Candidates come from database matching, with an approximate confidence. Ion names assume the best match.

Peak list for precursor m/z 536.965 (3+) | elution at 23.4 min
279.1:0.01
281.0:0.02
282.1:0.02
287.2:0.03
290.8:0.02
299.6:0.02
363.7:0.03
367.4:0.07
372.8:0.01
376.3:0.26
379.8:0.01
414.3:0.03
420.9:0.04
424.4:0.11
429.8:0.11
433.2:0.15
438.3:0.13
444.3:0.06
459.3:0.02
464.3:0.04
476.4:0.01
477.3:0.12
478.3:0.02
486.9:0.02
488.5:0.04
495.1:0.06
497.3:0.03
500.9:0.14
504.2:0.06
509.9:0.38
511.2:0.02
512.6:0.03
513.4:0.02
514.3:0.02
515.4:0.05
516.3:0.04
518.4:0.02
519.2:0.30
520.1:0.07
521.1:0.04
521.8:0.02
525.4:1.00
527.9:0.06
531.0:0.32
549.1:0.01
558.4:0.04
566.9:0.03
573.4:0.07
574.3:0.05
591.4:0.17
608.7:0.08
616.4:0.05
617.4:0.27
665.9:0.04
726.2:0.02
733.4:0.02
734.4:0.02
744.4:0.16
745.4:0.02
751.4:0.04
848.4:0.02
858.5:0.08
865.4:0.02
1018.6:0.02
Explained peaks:
376.3: y1
414.3: b2
424.4: y5-H2O 2+
429.8: b6 2+
433.2: y5 2+
459.3: y2-H2O
477.3: y2
478.3: y2 iso1
500.9: b7-H2O 2+
509.9: b7 2+
515.4: b3
531.0: precursor-H2O 3+
566.9: b8 2+
573.4: y3-H2O
591.4: y3
608.7: b9-H2O 2+ or b9-NH3 2+
616.4: b4
617.4: b9 2+
733.4: y4-H2O
744.4: b5
745.4: b5 iso1
751.4: y4
858.5: b6
865.4: y5
1018.6: b7
Sequences that fit:
1. (tmt)-AITTQNC(cam)NTK(tmt) (confidence 99%)
Mods: a TMT 6/10/11-plex tag on the N-terminus, carbamidomethylation on C7 and a TMT 6/10/11-plex tag on K10; Monoisotopic mass: 1607.8707 Da; Cleavages seen: 8 of 9; Source protein: Mothers against decapentaplegic homolog 2 (SMAD2, Q15796); Protein positions: 64-73; Species: Homo sapiens; Observed mass: 1607.873 Da; Order taken from the database: A1-I2

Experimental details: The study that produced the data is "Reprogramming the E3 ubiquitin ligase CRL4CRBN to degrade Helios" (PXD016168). The sample material stems from Homo sapiens. Sample details: run type: fraction series; strain: Jurkat; material: cells; health: T-cell acute lymphoblastic leukemia cell line; time: 4 hours; tmt channels: vehicle (DMSO) x3, ALV1 1 µM, ALV2 1 µM; fraction: 7. enzyme=trypsin. Instrument: Orbitrap Fusion Lumos (fragmentation by CID). Expect fragment mass errors of up to 0.5 m/z.